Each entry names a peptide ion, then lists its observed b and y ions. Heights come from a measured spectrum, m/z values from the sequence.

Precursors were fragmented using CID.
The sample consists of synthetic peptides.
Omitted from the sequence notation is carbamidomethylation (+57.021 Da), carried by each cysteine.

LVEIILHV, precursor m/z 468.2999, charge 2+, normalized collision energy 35
(213.160;37) [b2]
(255.145;7) [y2]
(342.202;12) [b3]
(362.224;4) [y6 2+]
(368.229;11) [y3]
(409.760;30) [b7 2+]
(411.758;2) [y7 2+]
(455.286;9) [b4]
(481.313;13) [y4]
(568.370;6) [b5]
(594.397;18) [y5]
(681.455;5) [b6]
(723.440;100) [y6]
(818.513;10) [b7]
(822.508;2) [y7]

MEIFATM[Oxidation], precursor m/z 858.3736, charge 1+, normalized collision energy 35
(261.090;8) [b2]
(267.101;19) [y2]
(338.138;31) [y3]
(374.174;22) [b3]
(485.206;92) [y4]
(521.243;21) [b4]
(592.280;71) [b5]
(598.291;74) [y5]
(693.328;100) [b6]
(727.333;44) [y6]